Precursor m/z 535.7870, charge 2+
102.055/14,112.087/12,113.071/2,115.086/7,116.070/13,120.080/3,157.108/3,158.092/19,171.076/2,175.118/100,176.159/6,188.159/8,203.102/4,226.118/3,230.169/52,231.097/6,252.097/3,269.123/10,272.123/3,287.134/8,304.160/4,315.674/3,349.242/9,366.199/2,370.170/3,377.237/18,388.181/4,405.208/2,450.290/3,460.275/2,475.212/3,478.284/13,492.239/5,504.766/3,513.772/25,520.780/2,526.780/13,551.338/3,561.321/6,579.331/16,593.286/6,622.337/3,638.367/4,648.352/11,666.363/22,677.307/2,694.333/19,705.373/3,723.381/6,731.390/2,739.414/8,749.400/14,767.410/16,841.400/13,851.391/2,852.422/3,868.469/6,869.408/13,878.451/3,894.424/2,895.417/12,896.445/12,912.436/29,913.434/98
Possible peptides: {"[TMT6plex]-FTTSTER": "99%"}
Modified residues: a TMT 6/10/11-plex tag on the N-terminus
Theoretical neutral mass: 1069.5607 Da
Explained intensity: 60%
Cleavages seen: 6 of 6
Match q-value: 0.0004
Species: Nematostella vectensis
Interpreted peaks:
102.055/14 (imm. E),112.087/12 (imm. R-NH3),113.071/2 (?),115.086/7 (?),116.070/13 (?),120.080/3 (imm. F),157.108/3 (y1-H2O),158.092/19 (y1-NH3),171.076/2 (?),175.118/100 (y1),176.159/6 (?),188.159/8 (?),203.102/4 (int. TT),226.118/3 (?),230.169/52 (intact tag),231.097/6 (int. TE),252.097/3 (?),269.123/10 (?),272.123/3 (?),287.134/8 (y2-NH3),304.160/4 (y2),315.674/3 (?),349.242/9 (a1),366.199/2 (?),370.170/3 (?),377.237/18 (b1),388.181/4 (y3-NH3),405.208/2 (y3),450.290/3 (a2),460.275/2 (b2-H2O),475.212/3 (y4-NH3),478.284/13 (b2),492.239/5 (y4),504.766/3 (?),513.772/25 (?),520.780/2 (?),526.780/13 (prec-H2O^2+),551.338/3 (a3),561.321/6 (b3-H2O),579.331/16 (b3),593.286/6 (y5),622.337/3 (?),638.367/4 (a4),648.352/11 (b4-H2O),666.363/22 (b4),677.307/2 (y6-NH3),694.333/19 (y6),705.373/3 (?),723.381/6 (?),731.390/2 (?),739.414/8 (a5),749.400/14 (b5-H2O),767.410/16 (b5),841.400/13 (?),851.391/2 (?),852.422/3 (?),868.469/6 (?),869.408/13 (?),878.451/3 (?),894.424/2 (?),895.417/12 (?),896.445/12 (b6),912.436/29 (?),913.434/98 (?)

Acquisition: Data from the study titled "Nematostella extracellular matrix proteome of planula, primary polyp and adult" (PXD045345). The specimen is from Nematostella vectensis. Sample conditions: material: decellularized mesoglea (extracellular matrix). Digestion of the proteins employed trypsin. Instrument = Q Exactive.